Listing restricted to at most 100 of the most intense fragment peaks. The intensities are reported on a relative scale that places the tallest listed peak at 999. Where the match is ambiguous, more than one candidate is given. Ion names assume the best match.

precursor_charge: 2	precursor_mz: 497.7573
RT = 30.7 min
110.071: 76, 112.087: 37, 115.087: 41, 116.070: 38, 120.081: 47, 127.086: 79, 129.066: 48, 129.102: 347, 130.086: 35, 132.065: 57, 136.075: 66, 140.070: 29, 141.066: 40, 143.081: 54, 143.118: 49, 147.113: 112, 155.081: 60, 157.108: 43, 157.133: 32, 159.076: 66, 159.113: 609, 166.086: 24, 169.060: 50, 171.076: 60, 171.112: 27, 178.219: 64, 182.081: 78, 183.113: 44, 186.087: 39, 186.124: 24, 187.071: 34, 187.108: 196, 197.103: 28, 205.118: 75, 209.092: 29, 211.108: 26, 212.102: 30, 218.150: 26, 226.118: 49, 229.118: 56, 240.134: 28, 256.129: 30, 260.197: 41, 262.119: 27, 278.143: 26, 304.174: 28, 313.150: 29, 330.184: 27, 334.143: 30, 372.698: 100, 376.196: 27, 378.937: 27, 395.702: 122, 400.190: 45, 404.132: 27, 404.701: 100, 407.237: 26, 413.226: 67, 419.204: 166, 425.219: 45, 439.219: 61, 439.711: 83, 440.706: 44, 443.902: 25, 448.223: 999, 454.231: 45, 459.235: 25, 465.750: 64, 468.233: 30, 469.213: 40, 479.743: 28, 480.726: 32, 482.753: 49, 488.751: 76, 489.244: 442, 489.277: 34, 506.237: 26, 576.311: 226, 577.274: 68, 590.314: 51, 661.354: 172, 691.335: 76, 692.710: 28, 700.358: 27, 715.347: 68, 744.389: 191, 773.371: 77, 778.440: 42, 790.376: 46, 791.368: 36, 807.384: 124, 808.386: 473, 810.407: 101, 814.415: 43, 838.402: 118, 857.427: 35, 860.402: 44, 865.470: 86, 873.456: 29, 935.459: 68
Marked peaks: 112.087 (imm(R-NH3)); 120.081 (imm(F)); 187.108 (y2-H2O); 205.118 (y2); 304.174 (b2); 395.702 (b7^2); 419.204 (b3); 439.219 (b8^2); 488.751 (precursor-H2O^2); 489.244 (precursor-NH3^2); 489.277 (y5); 506.237 (b4); 576.311 (y6); 577.274 (b5); 691.335 (y7); 773.371 (b7-NH3); 838.402 (y8); 860.402 (b8-NH3)
Match: RFDSAGRSV
Reliability: very strong, 99%
Formula: C41H67N15O14
Monoisotopic mass: 993.4992 Da
Intensity explained: 23%
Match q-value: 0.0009
Protein's organism: Homo sapiens
Order taken from the database: G6-R7

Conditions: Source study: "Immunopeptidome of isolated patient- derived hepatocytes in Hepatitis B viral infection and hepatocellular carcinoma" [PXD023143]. organism=Homo sapiens. Sample conditions: extract: HLA-I bound peptides (immunoprecipitation). The experiment did not involve protease digestion of the sample. Run on Orbitrap Fusion Lumos, fragmented with HCD.